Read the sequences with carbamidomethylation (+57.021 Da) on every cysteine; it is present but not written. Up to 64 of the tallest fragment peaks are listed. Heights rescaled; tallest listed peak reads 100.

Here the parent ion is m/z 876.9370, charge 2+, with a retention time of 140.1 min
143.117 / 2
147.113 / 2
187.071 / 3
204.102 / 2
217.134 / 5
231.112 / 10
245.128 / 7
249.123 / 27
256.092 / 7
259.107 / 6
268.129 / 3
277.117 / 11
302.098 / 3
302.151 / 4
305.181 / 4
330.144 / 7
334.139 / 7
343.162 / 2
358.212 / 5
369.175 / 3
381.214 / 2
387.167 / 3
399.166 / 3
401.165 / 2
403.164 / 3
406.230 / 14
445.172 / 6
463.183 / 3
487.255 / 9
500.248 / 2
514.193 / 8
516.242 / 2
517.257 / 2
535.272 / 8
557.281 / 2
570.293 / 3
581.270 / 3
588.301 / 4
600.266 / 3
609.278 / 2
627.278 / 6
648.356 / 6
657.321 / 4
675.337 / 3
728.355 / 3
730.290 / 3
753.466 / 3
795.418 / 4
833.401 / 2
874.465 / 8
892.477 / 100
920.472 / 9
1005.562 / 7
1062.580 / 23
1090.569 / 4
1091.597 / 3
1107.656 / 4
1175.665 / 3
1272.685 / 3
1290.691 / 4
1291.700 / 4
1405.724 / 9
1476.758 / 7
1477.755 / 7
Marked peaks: y1 at 147.113 | int(AD) at 187.071 | int(PF-CO) at 217.134 | int(PF) at 245.128 | a2 at 249.123 | b2-H2O at 259.107 | b2 at 277.117 | int(ADS[+27.9949]) at 302.098 | y3 at 305.181 | b3-H2O at 330.144 | int(FAD) at 334.139 | int(IPF) at 358.212 | int(DS[+27.9949]LG) at 401.165 | y4 at 406.230 | b4-H2O at 445.172 | b4 at 463.183 | int(PFLE) at 487.255 | y5-H2O at 517.257 | y5 at 535.272 | int(PFLET) at 588.301 | y6 at 648.356 | int(PFLETS) at 675.337 | y7 at 795.418 | y8-H2O at 874.465 | y8 at 892.477 | y9 at 1005.562 | y10 at 1062.580 | y11 at 1175.665 | y12-H2O at 1272.685 | y12 at 1290.691 | y12 isotope at 1291.700 | y13 at 1405.724 | y14 at 1476.758 | y14 isotope at 1477.755
Sequences that fit:
1) EFADS[+27.9949]LGIPFLETSAK (confidence 0.90)
Chemical formula: C80H121N17O27
Monoisotopic mass: 1751.8618 Da
Precursor error: -1.3 ppm
Cleavages seen: 13 of 15
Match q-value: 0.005
Precursor neutral mass: 1751.859 Da
Stretches of unproven order: E1-F2, S14-A15

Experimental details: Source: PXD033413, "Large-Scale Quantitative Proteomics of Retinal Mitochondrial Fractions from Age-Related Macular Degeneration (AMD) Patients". The origin of the sample is Homo sapiens. Experimental condition: material: retinal pigment epithelium, organelle-enriched fraction; clinical group: no AMD (Minnesota Grading System stage 1). Proteins were digested with trypsin. The data come from Orbitrap Fusion Lumos.